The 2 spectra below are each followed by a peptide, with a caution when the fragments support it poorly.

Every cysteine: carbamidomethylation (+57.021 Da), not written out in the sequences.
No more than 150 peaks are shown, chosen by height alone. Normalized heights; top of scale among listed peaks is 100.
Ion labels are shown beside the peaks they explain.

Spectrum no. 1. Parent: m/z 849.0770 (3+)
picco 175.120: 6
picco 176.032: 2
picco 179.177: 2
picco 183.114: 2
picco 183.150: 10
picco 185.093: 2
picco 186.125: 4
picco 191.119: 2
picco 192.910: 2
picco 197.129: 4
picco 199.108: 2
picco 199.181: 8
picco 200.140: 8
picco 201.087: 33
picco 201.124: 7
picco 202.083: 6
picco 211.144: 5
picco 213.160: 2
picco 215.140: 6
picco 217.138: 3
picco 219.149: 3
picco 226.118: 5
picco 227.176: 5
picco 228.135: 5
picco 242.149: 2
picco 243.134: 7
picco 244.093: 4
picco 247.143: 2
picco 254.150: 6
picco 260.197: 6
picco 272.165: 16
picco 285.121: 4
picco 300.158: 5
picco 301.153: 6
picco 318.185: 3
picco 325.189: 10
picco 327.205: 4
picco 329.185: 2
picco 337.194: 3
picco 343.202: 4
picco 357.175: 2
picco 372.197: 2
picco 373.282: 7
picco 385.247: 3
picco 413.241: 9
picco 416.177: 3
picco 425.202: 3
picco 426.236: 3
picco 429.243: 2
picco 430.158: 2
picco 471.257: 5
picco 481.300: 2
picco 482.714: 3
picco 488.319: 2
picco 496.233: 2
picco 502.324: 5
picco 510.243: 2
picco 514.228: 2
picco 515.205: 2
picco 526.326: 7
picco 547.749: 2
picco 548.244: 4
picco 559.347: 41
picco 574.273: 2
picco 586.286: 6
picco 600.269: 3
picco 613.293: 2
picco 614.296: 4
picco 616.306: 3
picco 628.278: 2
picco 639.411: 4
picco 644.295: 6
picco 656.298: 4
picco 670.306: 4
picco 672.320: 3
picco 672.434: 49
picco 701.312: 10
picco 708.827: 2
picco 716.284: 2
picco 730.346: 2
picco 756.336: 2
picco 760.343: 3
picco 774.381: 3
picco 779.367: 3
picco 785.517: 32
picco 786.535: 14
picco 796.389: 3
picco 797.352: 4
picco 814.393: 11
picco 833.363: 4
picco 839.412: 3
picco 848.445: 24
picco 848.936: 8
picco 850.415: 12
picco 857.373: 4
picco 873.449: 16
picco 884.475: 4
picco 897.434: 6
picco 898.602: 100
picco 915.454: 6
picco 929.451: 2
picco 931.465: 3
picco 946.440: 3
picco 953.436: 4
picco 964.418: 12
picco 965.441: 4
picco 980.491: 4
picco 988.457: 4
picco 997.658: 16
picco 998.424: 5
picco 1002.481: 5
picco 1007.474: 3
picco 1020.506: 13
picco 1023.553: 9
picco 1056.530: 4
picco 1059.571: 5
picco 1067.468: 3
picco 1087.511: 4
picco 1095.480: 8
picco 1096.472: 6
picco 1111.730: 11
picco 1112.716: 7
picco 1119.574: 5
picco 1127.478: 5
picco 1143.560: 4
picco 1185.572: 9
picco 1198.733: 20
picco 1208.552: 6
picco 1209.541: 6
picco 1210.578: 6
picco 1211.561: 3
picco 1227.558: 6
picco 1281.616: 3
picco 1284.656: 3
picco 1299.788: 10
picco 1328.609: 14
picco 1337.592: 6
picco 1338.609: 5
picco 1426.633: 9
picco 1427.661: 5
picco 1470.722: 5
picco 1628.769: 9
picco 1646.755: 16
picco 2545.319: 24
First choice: no confident match

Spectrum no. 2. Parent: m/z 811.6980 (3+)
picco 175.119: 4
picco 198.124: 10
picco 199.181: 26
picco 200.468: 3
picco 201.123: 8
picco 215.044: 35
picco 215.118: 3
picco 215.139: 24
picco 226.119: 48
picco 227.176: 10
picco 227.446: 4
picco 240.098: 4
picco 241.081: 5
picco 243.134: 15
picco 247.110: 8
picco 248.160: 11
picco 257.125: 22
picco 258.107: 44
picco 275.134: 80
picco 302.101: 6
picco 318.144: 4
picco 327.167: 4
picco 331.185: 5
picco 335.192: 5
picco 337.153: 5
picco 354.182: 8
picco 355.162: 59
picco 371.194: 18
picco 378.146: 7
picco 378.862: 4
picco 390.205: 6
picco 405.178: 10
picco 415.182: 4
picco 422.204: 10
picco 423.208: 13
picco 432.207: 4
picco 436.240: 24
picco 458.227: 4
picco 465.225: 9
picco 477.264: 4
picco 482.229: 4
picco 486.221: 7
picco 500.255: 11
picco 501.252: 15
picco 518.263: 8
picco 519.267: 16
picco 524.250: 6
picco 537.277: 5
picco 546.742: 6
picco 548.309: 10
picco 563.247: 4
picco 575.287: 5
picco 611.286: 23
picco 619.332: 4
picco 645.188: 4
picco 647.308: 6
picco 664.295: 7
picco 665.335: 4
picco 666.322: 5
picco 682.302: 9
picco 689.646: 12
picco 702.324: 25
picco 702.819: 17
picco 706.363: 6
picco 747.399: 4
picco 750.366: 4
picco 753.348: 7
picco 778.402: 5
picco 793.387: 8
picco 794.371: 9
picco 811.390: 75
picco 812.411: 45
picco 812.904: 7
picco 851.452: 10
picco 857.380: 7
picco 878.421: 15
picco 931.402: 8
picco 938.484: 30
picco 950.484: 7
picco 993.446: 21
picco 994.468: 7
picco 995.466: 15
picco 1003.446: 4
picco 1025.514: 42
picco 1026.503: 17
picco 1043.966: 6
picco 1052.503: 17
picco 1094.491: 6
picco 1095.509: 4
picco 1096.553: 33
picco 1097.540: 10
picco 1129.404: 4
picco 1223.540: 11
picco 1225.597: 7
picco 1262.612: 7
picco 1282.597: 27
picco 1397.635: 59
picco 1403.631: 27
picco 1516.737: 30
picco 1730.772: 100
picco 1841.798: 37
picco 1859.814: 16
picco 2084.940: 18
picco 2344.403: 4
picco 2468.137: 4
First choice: not identified

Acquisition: Sample source (organism): Danio rerio. Digested with trypsin. Measurements were performed with Q Exactive HF as the instrument. These are deconvoluted peaks, so an ion of higher charge, the precursor included, can appear at its 1+ m/z.